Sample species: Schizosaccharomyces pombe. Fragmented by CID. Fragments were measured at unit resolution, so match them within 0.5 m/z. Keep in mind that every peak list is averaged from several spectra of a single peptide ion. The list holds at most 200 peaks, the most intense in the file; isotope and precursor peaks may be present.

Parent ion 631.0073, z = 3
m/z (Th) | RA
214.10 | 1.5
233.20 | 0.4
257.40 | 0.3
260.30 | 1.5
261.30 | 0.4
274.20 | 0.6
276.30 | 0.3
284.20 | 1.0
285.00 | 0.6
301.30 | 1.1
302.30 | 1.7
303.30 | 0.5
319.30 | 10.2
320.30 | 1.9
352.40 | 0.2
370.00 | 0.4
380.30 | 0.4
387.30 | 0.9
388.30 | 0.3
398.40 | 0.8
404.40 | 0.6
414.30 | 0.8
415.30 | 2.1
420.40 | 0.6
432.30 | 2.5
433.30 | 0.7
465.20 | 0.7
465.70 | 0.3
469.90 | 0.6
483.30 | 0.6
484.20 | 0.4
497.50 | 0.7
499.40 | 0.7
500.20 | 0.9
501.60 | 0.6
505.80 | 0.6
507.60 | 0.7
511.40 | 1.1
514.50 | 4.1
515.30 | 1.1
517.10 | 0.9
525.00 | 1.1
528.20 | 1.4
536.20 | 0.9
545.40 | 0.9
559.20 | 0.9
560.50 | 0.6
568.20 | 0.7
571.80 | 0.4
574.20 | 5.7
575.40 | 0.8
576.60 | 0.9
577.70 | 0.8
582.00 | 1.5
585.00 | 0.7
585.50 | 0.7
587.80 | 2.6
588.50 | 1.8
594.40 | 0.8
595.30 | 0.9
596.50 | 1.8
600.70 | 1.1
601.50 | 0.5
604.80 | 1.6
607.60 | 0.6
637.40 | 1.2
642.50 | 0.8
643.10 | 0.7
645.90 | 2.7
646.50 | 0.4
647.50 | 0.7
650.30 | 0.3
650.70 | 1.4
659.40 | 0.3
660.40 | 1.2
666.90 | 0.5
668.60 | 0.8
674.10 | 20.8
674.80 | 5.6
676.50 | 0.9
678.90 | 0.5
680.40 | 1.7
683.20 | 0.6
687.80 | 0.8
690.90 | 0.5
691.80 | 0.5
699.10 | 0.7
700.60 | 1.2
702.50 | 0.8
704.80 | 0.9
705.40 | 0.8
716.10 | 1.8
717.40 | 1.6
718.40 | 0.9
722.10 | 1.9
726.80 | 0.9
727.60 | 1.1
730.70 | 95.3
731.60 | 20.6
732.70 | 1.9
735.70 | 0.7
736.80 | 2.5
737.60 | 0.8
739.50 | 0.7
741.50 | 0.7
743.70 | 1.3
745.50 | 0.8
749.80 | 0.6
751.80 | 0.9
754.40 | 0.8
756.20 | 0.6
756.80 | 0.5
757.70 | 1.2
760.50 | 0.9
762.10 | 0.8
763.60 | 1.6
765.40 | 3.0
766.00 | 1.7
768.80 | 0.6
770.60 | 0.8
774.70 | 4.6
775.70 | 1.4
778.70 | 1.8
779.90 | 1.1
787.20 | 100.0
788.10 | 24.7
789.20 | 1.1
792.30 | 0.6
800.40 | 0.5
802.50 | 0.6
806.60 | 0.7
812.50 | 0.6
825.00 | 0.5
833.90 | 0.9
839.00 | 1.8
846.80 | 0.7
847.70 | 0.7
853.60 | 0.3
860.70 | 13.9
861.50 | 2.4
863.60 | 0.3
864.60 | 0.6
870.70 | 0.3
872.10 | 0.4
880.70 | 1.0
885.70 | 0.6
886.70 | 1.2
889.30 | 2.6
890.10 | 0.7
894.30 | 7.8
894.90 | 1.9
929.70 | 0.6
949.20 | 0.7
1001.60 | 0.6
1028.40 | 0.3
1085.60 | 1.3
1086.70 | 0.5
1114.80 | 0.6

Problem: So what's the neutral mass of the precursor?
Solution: Neutral mass: 1890.000 Da; formula: (m/z − 1.00728) × 3.

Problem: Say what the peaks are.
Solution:
mz,ion
774.70,y7
514.50,y9^2
674.10,y12^2
730.70,y13^2
787.20,y14^2
860.70,y15^2
889.30,y16^2
319.30,b3
432.30,b4
415.30,b4-17
433.30,b4 M+1
775.70,y7 M+1

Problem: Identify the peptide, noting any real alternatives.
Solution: NGFILDGFPRTVVQAEK
How sure: 99%

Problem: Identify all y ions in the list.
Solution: y7, y9, y12, y13, y14, y15 and y16.